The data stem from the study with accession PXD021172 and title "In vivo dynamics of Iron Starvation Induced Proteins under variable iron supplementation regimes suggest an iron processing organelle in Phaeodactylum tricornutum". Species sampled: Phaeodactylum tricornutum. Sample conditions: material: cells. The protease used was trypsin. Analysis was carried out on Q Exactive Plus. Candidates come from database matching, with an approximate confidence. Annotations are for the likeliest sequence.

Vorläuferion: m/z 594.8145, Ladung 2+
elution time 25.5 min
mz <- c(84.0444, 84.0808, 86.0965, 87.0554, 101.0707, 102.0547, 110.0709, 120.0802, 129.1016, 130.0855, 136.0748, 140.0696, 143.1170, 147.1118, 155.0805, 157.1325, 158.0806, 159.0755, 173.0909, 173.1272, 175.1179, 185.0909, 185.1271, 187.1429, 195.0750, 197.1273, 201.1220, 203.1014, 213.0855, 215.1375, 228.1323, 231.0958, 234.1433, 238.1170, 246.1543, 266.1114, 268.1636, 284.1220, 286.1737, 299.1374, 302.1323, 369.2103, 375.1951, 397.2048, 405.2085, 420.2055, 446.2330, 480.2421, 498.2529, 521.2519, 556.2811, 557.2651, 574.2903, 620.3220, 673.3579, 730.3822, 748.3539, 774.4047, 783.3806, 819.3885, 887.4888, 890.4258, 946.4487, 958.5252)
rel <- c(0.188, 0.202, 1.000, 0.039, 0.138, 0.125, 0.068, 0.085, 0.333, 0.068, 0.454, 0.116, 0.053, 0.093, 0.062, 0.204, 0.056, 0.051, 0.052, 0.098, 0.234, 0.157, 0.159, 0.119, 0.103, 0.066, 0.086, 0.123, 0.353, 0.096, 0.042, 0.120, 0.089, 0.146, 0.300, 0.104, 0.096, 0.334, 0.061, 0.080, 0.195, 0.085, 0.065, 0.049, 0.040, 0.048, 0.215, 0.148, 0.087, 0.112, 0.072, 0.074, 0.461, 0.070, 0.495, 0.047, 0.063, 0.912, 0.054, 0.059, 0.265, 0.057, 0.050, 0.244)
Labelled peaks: y1 = 175.1179; y2 = 246.1543; y3 = 375.1951; y4 = 446.2330; y5 = 574.2903; y6 = 673.3579; y7 = 774.4047; y8 = 887.4888; y9 = 958.5252; b2 = 231.0958; b3 = 302.1323; y5-18 = 556.2811; y5-17 = 557.2651; b2-18 = 213.0855; b3-18 = 284.1220; b4-18 = 397.2048; b5-18 = 498.2529; a1 = 102.0547; a2 = 203.1014; internal-TA-18 = 155.0805; internal-AL-28 = 157.1325; internal-TA = 173.0909; internal-TV-28 = 173.1272; internal-AL = 185.1271; internal-LT-28 = 187.1429; internal-LT-18 = 197.1273; internal-TV = 201.1220; internal-LT = 215.1375; internal-VQ = 228.1323; internal-TAL-18 = 268.1636; internal-TAL = 286.1737; E-18 immonium = 84.0444; L/I immonium = 86.0965; Q immonium = 101.0707
Leading candidate: ETALTVQAEAR, probability 0.99
Chemical formula: C49H85N15O19
Monoisotopic mass: 1187.6146 Da
Matched intensity: 70%
Bonds covered: 9 of 10
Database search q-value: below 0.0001
Protein: Ribosomal protein L19 (PHATRDRAFT_30262, B7GAA5)
Residues: 153-163
Protein's organism: Phaeodactylum tricornutum
Order taken from the database: E1-T2